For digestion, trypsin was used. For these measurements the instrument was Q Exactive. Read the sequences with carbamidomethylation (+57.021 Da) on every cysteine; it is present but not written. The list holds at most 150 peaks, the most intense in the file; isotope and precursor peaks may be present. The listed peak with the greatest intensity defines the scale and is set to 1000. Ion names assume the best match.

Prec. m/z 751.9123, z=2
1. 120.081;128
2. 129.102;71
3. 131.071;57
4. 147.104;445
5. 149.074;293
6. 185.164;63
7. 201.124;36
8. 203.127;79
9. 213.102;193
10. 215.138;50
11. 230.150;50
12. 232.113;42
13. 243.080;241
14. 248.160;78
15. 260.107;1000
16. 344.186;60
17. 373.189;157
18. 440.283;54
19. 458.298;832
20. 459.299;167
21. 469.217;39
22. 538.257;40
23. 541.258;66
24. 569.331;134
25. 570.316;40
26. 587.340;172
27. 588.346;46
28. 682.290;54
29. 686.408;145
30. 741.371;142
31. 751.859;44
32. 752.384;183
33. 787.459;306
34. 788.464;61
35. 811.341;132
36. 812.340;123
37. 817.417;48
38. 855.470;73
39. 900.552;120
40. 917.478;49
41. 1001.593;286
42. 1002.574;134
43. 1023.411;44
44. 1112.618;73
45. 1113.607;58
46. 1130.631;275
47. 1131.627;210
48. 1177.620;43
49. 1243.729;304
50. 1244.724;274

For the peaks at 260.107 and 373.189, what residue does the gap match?
The gap amounts to 113.082; the matching residue is leucine or isoleucine (L/I) at residue mass 113.084.

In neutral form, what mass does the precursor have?
The expression (m/z − 1.00728) × 2 evaluates to 1501.810 Da.

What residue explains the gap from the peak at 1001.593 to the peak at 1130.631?
Observed 129.038, residue mass 129.043, matched to glutamate (E).

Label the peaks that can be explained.
- 248.16: y2
- 458.30: y4
- 587.34: y5
- 686.41: y6
- 787.46: y7
- 900.55: y8
- 1001.59: y9
- 1130.63: y10
- 1243.73: y11
- 260.11: b2
- 373.19: b3
- 817.42: b7
- 129.10: y1-H2O
- 230.15: y2-H2O
- 440.28: y4-H2O
- 569.33: y5-H2O
- 570.32: y5-NH3
- 1112.62: y10-H2O
- 1113.61: y10-NH3
- 243.08: b2-NH3
- 232.11: a2
- 201.12: int TV
- 215.14: int TL
- 459.30: y4 iso1
- 588.35: y5 iso1
- 788.46: y7 iso1
- 1131.63: y10 iso1
- 1244.72: y11 iso1

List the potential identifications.
1. MQIETLTVEPLTK | 0.99

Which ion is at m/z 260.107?
The annotation at m/z 260.107 is b2, which stands for the first 2 residues (MQ), charge 1+.

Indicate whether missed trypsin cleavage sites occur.
No missed sites.